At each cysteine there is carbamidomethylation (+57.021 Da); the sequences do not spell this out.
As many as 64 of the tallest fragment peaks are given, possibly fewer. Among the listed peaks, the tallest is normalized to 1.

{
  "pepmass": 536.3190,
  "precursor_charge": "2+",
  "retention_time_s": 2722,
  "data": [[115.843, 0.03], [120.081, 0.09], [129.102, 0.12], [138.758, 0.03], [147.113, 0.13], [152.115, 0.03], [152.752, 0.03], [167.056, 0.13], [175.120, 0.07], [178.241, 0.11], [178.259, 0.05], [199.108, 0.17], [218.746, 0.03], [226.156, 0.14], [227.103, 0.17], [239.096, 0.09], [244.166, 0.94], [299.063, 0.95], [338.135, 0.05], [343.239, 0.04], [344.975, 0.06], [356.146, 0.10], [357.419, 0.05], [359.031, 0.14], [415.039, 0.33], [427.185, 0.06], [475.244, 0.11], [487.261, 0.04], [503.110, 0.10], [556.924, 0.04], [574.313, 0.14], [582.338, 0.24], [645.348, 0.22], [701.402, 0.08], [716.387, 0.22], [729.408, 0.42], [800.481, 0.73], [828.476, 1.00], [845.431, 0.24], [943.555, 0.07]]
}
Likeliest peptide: RPVTQFVPK (prob. 95%)
Modifications: none | Formula: C50H82N14O12 | Backbone bonds with an ion: 4 of 8 | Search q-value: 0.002 | Source protein: Casein kinase II subunit beta (kin-10, P28548) | Neutral mass: 1070.623 Da | Order not fixed by the main ion series: R1-Q5
Annotated peaks: 120.081: imm(F) | 129.102: y_1-H2O | 147.113: y_1 | 226.156: y_2-H2O | 244.166: y_2 | 343.239: y_3 | 582.338: b_5 | 701.402: y_6-H2O | 729.408: b_6 | 800.481: a_7 | 828.476: b_7

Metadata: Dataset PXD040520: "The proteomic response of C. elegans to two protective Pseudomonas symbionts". Sample: Caenorhabditis elegans. Experimental condition: material: whole body; genotype: wild type; treatment: Escherichia coli OP50 (control); time: 12 h post L4 (young adult); medium: peptone-free medium plates. Enzymatic digestion was performed using trypsin. Spectra were acquired by HCD fragmentation; the instrument was Orbitrap Fusion Lumos.